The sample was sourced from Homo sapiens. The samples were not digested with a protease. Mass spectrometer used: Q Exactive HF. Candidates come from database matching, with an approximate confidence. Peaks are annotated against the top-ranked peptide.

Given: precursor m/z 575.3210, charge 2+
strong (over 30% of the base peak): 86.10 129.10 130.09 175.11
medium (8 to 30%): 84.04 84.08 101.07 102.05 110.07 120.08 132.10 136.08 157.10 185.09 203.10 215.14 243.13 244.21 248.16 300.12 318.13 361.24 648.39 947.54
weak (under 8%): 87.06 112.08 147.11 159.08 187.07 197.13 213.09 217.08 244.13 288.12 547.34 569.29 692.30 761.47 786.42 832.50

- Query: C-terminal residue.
  Lysine (K).

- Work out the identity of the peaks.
  147.11  y1 +K
248.16  y2 +T
361.24  y3 +L
547.34  y5 +SV
648.39  y6 +T
761.47  y7 +L
832.50  y8 +A
947.54  y9 +D
203.10  b2 +TT
318.13  b3 +D
129.10  y1-H2O
130.09  y1-NH3
185.09  b2-H2O
300.12  b3-H2O
175.11  a2
159.08  int(DA-CO)
187.07  int(DA)
197.13  int(LT-H2O)
215.14  int(LT)
217.08  int(TD)
288.12  int(TDA)
84.08  K-NH3 immonium
86.10  L/I immonium

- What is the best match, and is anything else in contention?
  {"TTDALTSVLTK": "99%"}

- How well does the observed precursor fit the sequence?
  Theoretical m/z 575.3217; mass error -1.2 ppm.

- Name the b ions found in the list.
  b2 and b3.

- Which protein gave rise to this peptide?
  Ankyrin-3 (ANK3, Q12955), residues 4150 to 4160.

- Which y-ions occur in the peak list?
  y1, y2, y3, y5, y6, y7, y8 and y9.